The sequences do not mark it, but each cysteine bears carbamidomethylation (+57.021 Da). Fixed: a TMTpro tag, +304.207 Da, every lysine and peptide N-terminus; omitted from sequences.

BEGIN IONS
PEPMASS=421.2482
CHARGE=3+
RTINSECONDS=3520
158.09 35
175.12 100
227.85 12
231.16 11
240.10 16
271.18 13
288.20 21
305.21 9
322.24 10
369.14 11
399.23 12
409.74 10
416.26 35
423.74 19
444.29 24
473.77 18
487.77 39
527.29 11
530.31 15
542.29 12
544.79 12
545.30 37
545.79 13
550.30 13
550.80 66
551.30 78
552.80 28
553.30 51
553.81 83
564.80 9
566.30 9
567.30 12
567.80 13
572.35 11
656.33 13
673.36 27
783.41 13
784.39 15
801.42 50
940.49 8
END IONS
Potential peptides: {"RQQEQLR": 0.99}
Mods: only the fixed ones
Calculated mass: 1260.7223 Da
Bond coverage: 6 of 6
Protein match: Scaffold attachment factor B2 (SAFB2, Q14151)
Protein's organism: Homo sapiens
Residues the ladder does not order: none
Fragment ions:
y1-NH3: 158.09
y1: 175.12
b1 2+: 231.16
y2-NH3: 271.18
y2: 288.20
cleaved tag: 305.21
y3-NH3: 399.23
y3: 416.26
b4 2+: 423.74
b5 2+: 487.77
y4-H2O: 527.29
y4: 545.30
b2-NH3: 572.35
y5-NH3: 656.33
y5: 673.36
y6-H2O: 783.41
y6-NH3: 784.39
y6: 801.42

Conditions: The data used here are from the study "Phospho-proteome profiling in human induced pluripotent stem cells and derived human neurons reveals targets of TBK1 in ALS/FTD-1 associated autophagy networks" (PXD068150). Source organism: Homo sapiens. The proteins had been digested by trypsin. Frag. method: HCD.